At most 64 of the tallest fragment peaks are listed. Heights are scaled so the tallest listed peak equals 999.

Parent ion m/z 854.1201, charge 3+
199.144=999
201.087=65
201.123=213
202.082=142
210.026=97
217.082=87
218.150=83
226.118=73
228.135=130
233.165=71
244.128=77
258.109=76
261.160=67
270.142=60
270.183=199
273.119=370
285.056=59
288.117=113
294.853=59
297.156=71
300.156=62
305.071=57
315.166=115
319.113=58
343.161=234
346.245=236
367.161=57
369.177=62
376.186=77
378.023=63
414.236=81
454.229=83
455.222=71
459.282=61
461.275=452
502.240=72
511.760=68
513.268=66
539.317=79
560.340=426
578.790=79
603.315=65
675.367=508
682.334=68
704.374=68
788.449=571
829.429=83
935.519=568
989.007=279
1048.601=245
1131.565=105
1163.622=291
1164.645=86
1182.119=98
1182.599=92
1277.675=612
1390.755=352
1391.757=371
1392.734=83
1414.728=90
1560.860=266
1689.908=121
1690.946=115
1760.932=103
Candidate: VVASNLSEAEGLLNDLFLDVDKAK
Certainty: near certain
Formula: C113H186N28O39 | Theoretical neutral mass: 2559.3432 Da | Intensity explained: 81% | Bonds covered: 17 of 23 | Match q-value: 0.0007
What each peak is: 199.144 [b2], 201.087 [int. EA], 201.123 [y2-NH3], 202.082 [int. SN], 217.082 [int. SE], 218.150 [y2], 228.135 [int. NL], 233.165 [int. LF-CO], 244.128 [int. DK], 258.109 [int. AEG], 261.160 [int. LF], 270.183 [b3], 273.119 [int. ASN], 288.117 [int. SEA], 297.156 [int. SNL-H2O], 300.156 [int. EGL], 315.166 [int. SNL], 343.161 [int. LND], 346.245 [y3], 376.186 [int. DLF], 414.236 [int. VDKA], 454.229 [b5-NH3], 461.275 [y4], 560.340 [y5], 675.367 [y6], 788.449 [y7], 935.519 [y8], 989.007 [y18 2+], 1048.601 [y9], 1163.622 [y10], 1277.675 [y11], 1390.755 [y12], 1391.757 [y12 isotope], 1560.860 [y14], 1689.908 [y15], 1760.932 [y16]

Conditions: The biological material was derived from Salmo salar. Sample conditions: material: skin mucus; time: 7 weeks of feeding. Proteins were proteolysed with trypsin. Instrument: Q Exactive, HCD.